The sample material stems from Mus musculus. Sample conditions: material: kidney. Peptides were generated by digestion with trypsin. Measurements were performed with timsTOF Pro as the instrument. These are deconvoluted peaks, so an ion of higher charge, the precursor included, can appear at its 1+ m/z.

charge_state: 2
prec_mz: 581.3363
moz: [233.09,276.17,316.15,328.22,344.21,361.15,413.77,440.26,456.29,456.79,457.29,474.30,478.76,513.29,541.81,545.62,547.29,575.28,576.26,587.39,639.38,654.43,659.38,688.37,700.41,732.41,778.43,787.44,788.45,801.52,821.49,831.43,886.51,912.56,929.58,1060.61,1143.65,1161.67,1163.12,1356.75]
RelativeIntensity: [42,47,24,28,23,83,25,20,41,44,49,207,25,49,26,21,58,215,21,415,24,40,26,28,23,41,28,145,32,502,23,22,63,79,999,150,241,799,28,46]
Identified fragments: {"276.17": "y(2)", "474.30": "y(4)", "587.39": "y(5)", "801.52": "y(6)", "929.58": "y(7)", "1060.61": "y(8)", "233.09": "b(2)", "361.15": "b(3)", "575.28": "b(4)", "688.37": "b(5)", "787.44": "b(6)", "886.51": "b(7)", "456.29": "y(4)-H2O", "912.56": "y(7)-NH3", "547.29": "a(4)", "1161.67": "precursor"}
Possible identities: {"TMQK(+86.04)LVVTR": "90%"}
Calculated monoisotopic mass: 1160.6587 Da
Matched intensity: 81%
Backbone bonds with an ion: 7 of 8
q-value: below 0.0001
Taxon: Mus musculus
Measured neutral mass: 1160.658 Da
Residues whose order the peaks leave open: T8-R9